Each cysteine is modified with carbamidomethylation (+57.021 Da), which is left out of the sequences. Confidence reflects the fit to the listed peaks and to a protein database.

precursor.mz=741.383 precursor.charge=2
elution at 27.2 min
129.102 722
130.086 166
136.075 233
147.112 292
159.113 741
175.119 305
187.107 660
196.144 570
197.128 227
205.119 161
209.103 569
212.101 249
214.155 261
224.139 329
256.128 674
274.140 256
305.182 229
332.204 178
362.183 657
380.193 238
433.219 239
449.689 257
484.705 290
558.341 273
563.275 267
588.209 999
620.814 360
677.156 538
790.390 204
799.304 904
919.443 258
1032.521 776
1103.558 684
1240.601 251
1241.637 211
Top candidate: QIHALENIEEGTK (prob. 99%)
Modified residues: none
Theoretical neutral mass: 1480.7522 Da
Explained intensity: 40%
Bonds covered: 8 of 12
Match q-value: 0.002
Neutral mass: 1480.751 Da
Fragment ions:
  129.102 y1-H2O
  130.086 y1-NH3
  147.112 y1
  214.155 a2
  224.139 b2-H2O
  305.182 y3
  362.183 b3-NH3
  433.219 b4-NH3
  563.275 y5
  620.814 y11^2
  790.390 y7
  919.443 y8
  1032.521 y9
  1103.558 y10
  1240.601 y11

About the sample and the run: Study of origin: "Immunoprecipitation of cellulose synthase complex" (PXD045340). The analysed material came from Arabidopsis thaliana. Digestion enzyme: trypsin. The fragmentation method was HCD, and the measurements were made on Q Exactive.